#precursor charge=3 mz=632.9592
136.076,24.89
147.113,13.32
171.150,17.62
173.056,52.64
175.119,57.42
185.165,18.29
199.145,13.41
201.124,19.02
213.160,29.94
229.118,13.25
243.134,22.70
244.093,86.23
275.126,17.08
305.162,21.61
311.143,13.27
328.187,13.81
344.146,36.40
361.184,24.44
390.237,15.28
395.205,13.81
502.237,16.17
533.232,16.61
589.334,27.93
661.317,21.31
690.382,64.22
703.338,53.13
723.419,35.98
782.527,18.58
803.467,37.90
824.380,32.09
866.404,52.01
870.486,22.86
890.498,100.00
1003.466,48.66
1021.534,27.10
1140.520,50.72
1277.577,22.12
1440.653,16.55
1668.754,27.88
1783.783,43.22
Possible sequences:
#1 IDDLYHHHYGIGDADR | 0.99
Modifications: none; Formula: C83H117N25O27; Theoretical neutral mass: 1895.8551 Da; Matched intensity: 54%; Source protein: Geranyl diphosphate 2-C-methyltransferase (SRIMR7_02530, A0ABY3YTA6); Taxon: Streptomyces rimosus; Observed mass: 1895.856 Da; Order not fixed by the main ion series: G10-I11, G12-D13, A14-D15
Assigned peaks:
  244.09 internal GDA
  175.12 y1+
  703.34 y7+
  173.06 internal GD
  866.40 y8+
  1140.52 y10+
  1003.47 y9+
  1783.78 y15+
  344.15 b3+
  1668.75 y14+
  136.08 Y immonium
  361.18 y3+
  1277.58 y11+
  201.12 a2+
  275.13 internal HH
  533.23 y5+
  1440.65 y12+
  502.24 y9++
  229.12 b2+

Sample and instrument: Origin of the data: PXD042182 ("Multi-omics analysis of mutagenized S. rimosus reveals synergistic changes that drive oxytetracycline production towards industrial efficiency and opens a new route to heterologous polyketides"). Origin (species): Streptomyces rimosus subsp. rimosus. Sample details: material: cells. The protein sample was treated with trypsin for digestion. The data come from Q Exactive HF. Fragment m/z values are singly charged equivalents where a charge could be assigned, and as recorded otherwise.